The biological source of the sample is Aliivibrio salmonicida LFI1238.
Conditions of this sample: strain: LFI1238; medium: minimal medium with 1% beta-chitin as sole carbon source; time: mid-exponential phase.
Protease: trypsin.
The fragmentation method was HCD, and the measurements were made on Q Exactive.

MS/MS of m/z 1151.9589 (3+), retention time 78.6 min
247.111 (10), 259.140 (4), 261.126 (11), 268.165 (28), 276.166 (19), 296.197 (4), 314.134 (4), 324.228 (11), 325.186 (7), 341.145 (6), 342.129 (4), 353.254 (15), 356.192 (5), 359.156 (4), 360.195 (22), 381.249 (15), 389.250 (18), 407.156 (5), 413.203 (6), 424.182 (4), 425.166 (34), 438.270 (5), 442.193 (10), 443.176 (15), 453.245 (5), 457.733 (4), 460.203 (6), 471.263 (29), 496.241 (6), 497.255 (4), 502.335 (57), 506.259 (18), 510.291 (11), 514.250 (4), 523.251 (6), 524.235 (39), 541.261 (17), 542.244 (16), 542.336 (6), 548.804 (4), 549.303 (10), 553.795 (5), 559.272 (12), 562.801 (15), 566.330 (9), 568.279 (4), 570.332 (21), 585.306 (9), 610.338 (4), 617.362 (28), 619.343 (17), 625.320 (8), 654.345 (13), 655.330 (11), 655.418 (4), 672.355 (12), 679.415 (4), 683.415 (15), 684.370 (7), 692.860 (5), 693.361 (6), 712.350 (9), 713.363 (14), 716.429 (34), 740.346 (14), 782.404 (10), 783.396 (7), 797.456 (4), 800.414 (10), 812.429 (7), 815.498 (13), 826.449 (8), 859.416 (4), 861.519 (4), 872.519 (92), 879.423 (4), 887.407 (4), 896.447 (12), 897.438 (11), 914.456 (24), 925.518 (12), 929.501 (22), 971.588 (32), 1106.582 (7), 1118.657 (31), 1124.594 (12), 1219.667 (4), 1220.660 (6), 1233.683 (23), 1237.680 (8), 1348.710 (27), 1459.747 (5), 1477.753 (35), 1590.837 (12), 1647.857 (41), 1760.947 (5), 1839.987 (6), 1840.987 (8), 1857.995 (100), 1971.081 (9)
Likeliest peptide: QTETVLGANPLIM(ox)VLPIGIEDDFVGVVDLLTR 99%
PTMs: oxidation on M13 | Calculated monoisotopic mass: 3452.8477 Da | Matched intensity: 76% | Bonds covered: 25 of 31 | Source protein: Elongation factor G (fusA, B6ENH1) | Protein positions: 147-178 | Species: Aliivibrio salmonicida
Peak identities: {"int. M(ox)V": 247.111, "y2-NH3": 259.140, "int. IM(ox)": 261.126, "int. PIG": 268.165, "y2": 276.166, "int. PLI": 324.228, "int. NPL": 325.186, "b3-H2O": 341.145, "b3-NH3": 342.129, "int. LGAN": 356.192, "b3": 359.156, "int. IM(ox)V": 360.195, "int. LPIG": 381.249, "y3": 389.250, "int. NPLI": 438.270, "b4-H2O": 442.193, "b4-NH3": 443.176, "b4": 460.203, "int. PLIM(ox)": 471.263, "y4": 502.335, "int. PIGIE": 510.291, "b5-H2O": 541.261, "b5-NH3": 542.244, "b5": 559.272, "int. PLIM(ox)V": 570.332, "y5": 617.362, "int. PIGIED": 625.320, "b6-H2O": 654.345, "b6-NH3": 655.330, "b6": 672.355, "int. PLIM(ox)VL": 683.415, "b7-NH3": 712.350, "y6": 716.429, "b8-H2O": 782.404, "b8-NH3": 783.396, "b8": 800.414, "y7": 815.498, "y8": 872.519, "b9-H2O": 896.447, "b9-NH3": 897.438, "b9": 914.456, "y17^2": 929.501, "y9": 971.588, "b11-H2O": 1106.582, "y10": 1118.657, "b11": 1124.594, "b12-H2O": 1219.667, "b12-NH3": 1220.660, "y11": 1233.683, "b12": 1237.680, "y12": 1348.710, "y13-H2O": 1459.747, "y13": 1477.753, "y14": 1590.837, "y15": 1647.857, "y16": 1760.947, "y17-H2O": 1839.987, "y17-H2O isotope": 1840.987, "y17": 1857.995, "y18": 1971.081}